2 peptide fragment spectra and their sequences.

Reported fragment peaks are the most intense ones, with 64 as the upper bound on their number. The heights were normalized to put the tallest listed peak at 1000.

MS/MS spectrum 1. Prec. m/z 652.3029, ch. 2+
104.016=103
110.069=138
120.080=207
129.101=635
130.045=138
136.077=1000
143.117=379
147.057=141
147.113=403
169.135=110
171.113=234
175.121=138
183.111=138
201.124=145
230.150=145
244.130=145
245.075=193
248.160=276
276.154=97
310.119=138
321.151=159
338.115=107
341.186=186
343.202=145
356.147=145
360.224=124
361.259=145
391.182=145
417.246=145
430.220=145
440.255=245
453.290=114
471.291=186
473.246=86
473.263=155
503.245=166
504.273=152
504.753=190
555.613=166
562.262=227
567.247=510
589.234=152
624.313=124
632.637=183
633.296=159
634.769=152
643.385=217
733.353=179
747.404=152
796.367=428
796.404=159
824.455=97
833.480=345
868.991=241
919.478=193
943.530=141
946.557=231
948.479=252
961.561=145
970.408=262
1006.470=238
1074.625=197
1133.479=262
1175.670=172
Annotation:
147.113,y1 +K
276.154,y2 +E
391.182,y3 +D
504.273,y4 +L
796.367,y6 +YE
970.408,y7 +C(pam)
1133.479,y8 +Y
567.247,y8++
171.113,b2 +GL
129.101,y1-H2O
143.117,a2
136.077,imm. Y
Peptide call: GLYC(pam)YELDEK
Posterior probability: 90%

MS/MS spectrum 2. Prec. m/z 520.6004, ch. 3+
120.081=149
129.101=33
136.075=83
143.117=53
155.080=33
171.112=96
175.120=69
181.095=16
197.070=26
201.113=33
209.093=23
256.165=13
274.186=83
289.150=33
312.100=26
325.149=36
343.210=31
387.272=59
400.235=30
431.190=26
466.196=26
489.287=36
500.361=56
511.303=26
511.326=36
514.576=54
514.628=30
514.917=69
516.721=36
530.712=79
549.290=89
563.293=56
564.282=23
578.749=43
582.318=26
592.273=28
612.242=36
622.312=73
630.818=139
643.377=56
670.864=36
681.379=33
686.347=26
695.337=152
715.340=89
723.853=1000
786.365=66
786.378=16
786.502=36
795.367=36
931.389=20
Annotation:
175.120,y1 +R
274.186,y2 +V
387.272,y3 +I
500.361,y4 +L
549.290,y9++
630.818,y10++ +Y
695.337,y11++ +E
723.853,y12++ +G
171.112,b2 +LG
795.367,b7
622.312,y10-NH3++
686.347,y11-H2O++
715.340,y12-NH3++
143.117,a2
514.917,p-NH3+++
120.081,imm. F
136.075,imm. Y
Peptide call: LGEYGFQNELIVR, carrying a sodium ion in place of a proton (+21.982 Da) at an undetermined site
Posterior probability: 90%

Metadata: The proteins had been digested by trypsin. The spectra were recorded with HCD fragmentation.